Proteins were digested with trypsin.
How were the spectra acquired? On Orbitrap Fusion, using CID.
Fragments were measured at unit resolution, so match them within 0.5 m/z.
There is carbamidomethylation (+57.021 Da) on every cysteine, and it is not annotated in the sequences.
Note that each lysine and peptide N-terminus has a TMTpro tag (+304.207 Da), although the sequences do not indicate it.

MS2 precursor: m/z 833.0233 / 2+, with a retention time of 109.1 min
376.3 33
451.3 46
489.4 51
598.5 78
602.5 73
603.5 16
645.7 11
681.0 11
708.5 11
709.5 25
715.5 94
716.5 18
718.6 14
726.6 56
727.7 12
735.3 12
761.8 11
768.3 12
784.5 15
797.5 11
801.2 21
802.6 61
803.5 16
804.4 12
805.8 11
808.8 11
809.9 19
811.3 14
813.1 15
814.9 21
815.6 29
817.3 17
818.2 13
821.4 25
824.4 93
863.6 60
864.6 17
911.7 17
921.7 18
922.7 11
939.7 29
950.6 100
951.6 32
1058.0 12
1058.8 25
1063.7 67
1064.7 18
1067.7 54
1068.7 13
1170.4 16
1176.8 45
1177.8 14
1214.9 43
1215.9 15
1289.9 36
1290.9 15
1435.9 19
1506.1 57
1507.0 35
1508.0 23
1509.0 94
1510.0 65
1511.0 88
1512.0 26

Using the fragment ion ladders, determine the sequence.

At charge 2+, a precursor m/z of 833.0233 gives a neutral mass of 1664.032 Da.

With water plus a proton (19.018) as the starting point, the y ladder from the C-terminus reads:
y1 451.3: +432.3 = K(+304.21)
y2 598.5: +147.2 = F
y3 726.6: +128.1 = Q
y4 863.6: +137.0 = H
y5 950.6: +87.0 = S
y6 1063.7: +113.1 = L/I
y7 1176.8: +113.1 = L/I
y8 1289.9: +113.1 = L/I
Subtracting the last y ion from MH+: 375.1 = A with the terminal +304.21

b series, read from the N-terminus, starting from a proton (1.007):
b1 376.3: +375.3 = A with the terminal +304.21
b2 489.4: +113.1 = L/I
b3 602.5: +113.1 = L/I
b4 715.5: +113.0 = L/I
b5 802.6: +87.1 = S
b6 939.7: +137.1 = H
b7 1067.7: +128.0 = Q
b8 1214.9: +147.2 = F
Gap from the last b ion to MH+ - H2O: 432.1 = K(+304.21)

So the match is ALLLSHQFK, and its mass works out to 1664.027 Da. The steps do not tell L from I, so the letters chosen there are not shown by the ladders.

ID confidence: 0.99
Identified fragments: 376.3: b1; 451.3: y1; 489.4: b2; 598.5: y2; 602.5: b3; 603.5: b3 iso1; 645.7: y8++; 708.5: y3-H2O; 709.5: y3-NH3; 715.5: b4; 716.5: b4 iso1; 726.6: y3; 727.7: y3 iso1; 784.5: b5-H2O; 802.6: b5; 803.5: b5 iso1; 824.4: parent-H2O++; 863.6: y4; 864.6: y4 iso1; 911.7: a6; 921.7: b6-H2O; 922.7: b6-H2O iso1; 939.7: b6; 950.6: y5; 951.6: y5 iso1; 1063.7: y6; 1064.7: y6 iso1; 1067.7: b7; 1068.7: b7 iso1; 1176.8: y7; 1177.8: y7 iso1; 1214.9: b8; 1215.9: b8 iso1; 1289.9: y8; 1290.9: y8 iso1